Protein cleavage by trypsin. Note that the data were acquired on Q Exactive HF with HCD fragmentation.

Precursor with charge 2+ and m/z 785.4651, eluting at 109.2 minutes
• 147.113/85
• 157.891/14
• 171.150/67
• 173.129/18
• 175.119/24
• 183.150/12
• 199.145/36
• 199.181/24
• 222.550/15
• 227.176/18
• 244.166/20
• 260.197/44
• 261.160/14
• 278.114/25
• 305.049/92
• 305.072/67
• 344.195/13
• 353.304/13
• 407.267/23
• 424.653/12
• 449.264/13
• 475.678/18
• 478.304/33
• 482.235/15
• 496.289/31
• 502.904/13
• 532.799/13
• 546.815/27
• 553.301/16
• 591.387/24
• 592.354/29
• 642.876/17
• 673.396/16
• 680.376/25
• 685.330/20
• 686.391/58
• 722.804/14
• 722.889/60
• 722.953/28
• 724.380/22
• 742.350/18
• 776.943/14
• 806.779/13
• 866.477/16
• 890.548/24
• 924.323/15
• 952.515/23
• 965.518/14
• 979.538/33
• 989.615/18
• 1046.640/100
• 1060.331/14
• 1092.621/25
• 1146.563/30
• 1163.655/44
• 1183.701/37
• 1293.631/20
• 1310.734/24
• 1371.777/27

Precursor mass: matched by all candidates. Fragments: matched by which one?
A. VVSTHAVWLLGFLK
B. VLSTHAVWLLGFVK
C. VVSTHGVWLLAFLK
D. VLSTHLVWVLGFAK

C, which is VVSTHGVWLLAFLK. b and y ions that find a matching peak: 12 for A, 1 for B, 20 for C and 1 for D.

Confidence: 99%
What each peak is:
y9 1046.64
y1 147.11
a2 171.15
y12++ 686.39
y2 260.20
b11 1163.66
y10 1183.70
b2 199.15
b9 979.54
y4 478.30
y10++ 592.35
y12 1371.78
b10++ 546.82
b7 680.38
b10 1092.62
b12 1310.73
internal LL-CO 199.18
y7 890.55
y5 591.39
y3 407.27
internal LL 227.18
y8 989.62
y11++ 642.88
p-NH3++ 776.94
internal FL 261.16